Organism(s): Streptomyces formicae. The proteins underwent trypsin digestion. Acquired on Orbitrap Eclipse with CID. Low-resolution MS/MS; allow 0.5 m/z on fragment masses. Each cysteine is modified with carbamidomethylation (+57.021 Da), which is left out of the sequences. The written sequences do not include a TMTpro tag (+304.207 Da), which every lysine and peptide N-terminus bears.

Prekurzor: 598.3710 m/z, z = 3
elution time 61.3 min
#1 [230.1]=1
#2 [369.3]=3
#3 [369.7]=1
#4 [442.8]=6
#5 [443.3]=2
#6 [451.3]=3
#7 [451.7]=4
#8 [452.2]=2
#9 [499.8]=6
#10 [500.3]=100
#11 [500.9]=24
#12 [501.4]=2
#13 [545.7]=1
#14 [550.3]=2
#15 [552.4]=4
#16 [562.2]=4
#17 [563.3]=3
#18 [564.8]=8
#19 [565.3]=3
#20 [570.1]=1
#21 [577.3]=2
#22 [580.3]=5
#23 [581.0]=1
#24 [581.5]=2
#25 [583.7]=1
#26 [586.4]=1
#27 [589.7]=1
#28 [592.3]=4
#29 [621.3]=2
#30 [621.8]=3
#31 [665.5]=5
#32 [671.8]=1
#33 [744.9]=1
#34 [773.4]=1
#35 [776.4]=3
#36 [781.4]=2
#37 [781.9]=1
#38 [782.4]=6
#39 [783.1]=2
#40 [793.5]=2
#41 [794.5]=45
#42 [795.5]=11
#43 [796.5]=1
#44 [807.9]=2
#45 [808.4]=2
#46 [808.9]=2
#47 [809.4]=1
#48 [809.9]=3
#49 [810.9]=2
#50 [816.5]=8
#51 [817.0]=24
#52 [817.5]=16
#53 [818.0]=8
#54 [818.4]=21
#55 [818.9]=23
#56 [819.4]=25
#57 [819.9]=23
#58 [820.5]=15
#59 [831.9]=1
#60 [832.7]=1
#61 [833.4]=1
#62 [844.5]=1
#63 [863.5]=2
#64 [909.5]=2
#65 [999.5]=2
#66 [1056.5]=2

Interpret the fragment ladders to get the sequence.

Charge 3+ and m/z 598.3710 put the neutral mass of the precursor at 1792.091 Da.

Beginning at water plus a proton (19.018), read the y ions from the C-terminus:
y1 451.3: +432.3 = K(+304.21)
y2 552.4: +101.1 = T
y3 665.5: +113.1 = L/I
y4 794.5: +129.0 = E
y5 909.5: +115.0 = D
Step from the final y ion to the whole peptide (MH+): 883.6 = tentatively F + K(+304.21), or K(+304.21) + M(+15.99), after taking off the terminal +304.21, order unknown

Putting the steps together: (883.6 Da)DELTK. This is not a full sequence. L = Leu or Ile.

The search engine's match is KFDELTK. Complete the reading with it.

883.6 Da is (tmtpro)-K(tmtpro)F, whose residues add up to 883.578.
Peptide mass: 1792.092 Da (calculated).

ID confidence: 0.99
Interpreted peaks:
mz,ion
451.3,y(1)
552.4,y(2)
665.5,y(3)
794.5,y(4)
909.5,y(5)
369.3,b(1)^2+
442.8,b(2)^2+
500.3,b(3)^2+
564.8,b(4)^2+
621.3,b(5)^2+
795.5,y(4) iso1